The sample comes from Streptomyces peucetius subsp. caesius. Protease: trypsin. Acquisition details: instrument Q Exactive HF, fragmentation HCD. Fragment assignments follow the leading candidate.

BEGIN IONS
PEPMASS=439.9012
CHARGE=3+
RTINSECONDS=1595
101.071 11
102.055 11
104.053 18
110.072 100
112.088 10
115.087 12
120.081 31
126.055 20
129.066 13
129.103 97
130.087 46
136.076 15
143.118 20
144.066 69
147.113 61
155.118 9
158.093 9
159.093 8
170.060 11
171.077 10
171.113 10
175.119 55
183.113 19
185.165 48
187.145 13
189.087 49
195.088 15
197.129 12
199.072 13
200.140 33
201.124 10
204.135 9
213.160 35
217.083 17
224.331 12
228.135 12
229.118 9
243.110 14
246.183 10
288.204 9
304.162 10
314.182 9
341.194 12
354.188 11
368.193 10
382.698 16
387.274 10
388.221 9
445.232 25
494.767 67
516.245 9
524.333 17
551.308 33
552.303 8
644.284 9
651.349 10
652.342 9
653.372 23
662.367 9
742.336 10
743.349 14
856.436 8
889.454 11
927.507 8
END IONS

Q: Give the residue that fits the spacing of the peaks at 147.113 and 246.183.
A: The step is 99.070; valine (V) has residue mass 99.068 and matches it.

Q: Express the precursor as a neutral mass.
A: It is 1316.682 Da, since (m/z − 1.00728) × 3 gives that value.

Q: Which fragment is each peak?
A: y1 +K at 147.113, y2 +V at 246.183, y7 at 889.454, y7 2+ at 445.232, y8 2+ +V at 494.767, y9 2+ +L at 551.308, b2 +DT at 217.083, y1-H2O at 129.103, y1-NH3 at 130.087, b2-H2O at 199.072, a2 at 189.087, immonium E at 102.055, immonium R-NH3 at 112.088

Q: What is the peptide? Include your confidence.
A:
1) DTLVTRPEC[Carbamidomethyl]VK (99%)